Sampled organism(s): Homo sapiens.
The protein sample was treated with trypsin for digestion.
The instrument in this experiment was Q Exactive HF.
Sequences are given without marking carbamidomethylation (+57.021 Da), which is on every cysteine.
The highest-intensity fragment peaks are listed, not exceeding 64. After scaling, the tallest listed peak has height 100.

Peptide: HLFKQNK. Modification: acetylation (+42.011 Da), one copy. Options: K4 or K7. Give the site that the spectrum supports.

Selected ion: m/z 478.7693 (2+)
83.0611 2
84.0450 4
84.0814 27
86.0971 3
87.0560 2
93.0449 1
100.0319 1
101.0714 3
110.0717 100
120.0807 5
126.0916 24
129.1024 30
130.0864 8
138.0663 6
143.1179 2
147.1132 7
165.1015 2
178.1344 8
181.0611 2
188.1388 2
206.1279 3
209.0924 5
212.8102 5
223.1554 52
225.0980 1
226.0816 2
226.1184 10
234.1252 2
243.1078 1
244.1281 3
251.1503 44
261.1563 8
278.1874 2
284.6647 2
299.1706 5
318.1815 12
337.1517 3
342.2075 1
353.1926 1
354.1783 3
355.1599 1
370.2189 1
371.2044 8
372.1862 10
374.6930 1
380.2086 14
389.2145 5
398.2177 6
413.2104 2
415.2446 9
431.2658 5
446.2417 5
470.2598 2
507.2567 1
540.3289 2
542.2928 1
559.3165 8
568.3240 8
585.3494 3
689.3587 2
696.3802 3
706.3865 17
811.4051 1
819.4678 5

y1 at 147.1132, y2 at 261.1563 and b4 at 568.3240 can be matched with the modification on K4, but not with it on K7. The residue carrying it is K4: HLFK(+42.01)QNK.

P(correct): 99%
Marked peaks: immonium Q-NH3 = 84.0450, immonium K-NH3 = 84.0814, immonium L/I = 86.0971, immonium N = 87.0560, immonium Q = 101.0714, immonium H = 110.0717, immonium F = 120.0807, immonium K(ac)-NH3 = 126.0916, y1-H2O = 129.1024, y1-NH3 = 130.0864, immonium K(ac) = 143.1179, y1 = 147.1132, a2 = 223.1554, int(QN) = 243.1078, y2-NH3 = 244.1281, b2 = 251.1503, y2 = 261.1563, b4++ = 284.6647, int(K(+42.01)Q) = 299.1706, int(FK(+42.01)) = 318.1815, a3 = 370.2189, y3-H2O = 371.2044, y3-NH3 = 372.1862, b3-H2O = 380.2086, y3 = 389.2145, b3 = 398.2177, int(K(+42.01)QN) = 413.2104, int(LFK(+42.01)) = 431.2658, int(FK(+42.01)Q) = 446.2417, parent-NH3++ = 470.2598, a4 = 540.3289, y4-NH3 = 542.2928, y4 = 559.3165, b4 = 568.3240, y5-NH3 = 689.3587, b5 = 696.3802, y5 = 706.3865, y6 = 819.4678